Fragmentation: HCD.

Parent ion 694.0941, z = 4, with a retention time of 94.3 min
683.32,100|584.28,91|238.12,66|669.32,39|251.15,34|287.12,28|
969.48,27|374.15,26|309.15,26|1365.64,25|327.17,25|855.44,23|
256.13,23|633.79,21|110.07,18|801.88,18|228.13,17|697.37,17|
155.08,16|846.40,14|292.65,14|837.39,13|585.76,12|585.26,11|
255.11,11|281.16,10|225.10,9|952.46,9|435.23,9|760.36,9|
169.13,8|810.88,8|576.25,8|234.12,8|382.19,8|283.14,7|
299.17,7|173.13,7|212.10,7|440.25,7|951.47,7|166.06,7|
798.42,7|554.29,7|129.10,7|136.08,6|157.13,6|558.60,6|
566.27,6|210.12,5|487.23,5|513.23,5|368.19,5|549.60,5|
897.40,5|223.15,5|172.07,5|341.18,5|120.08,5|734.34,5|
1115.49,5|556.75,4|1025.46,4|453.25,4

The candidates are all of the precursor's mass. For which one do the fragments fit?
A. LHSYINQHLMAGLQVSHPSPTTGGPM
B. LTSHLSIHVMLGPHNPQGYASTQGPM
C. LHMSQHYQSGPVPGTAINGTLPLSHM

C fits best. The b and y ions that match come to 2 for A, 0 for B and 23 for C.

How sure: 0.99
Peak annotations: 110.07: imm(H) | 136.08: imm(Y) | 155.08: internal GP | 172.07: internal NG | 223.15: a2 | 225.10: internal SH | 228.13: internal IN | 238.12: internal PGT-H2O | 251.15: b2 | 256.13: internal PGT | 287.12: y2 | 292.65: y5++ | 299.17: internal AIN | 327.17: internal PGTA | 341.18: internal SGPV | 374.15: y3 | 382.19: b3 | 435.23: internal PLSH | 440.25: internal PGTAI | 487.23: y4 | 513.23: b8++ | 554.29: internal PGTAIN | 556.75: b9++ | 566.27: y5-H2O | 576.25: b10-H2O++ | 584.28: y5 | 585.26: b10++ | 585.76: b10++ iso1 | 633.79: b11++ | 683.32: b12++ | 697.37: y6 | 734.34: b6 | 760.36: b14++ | 798.42: y7 | 801.88: b15-H2O++ | 810.88: b15++ | 837.39: b16-H2O++ | 846.40: b16++ | 855.44: y8 | 897.40: b7 | 951.47: y9-H2O | 952.46: y9-NH3 | 969.48: y9 | 1025.46: b8 | 1365.64: b12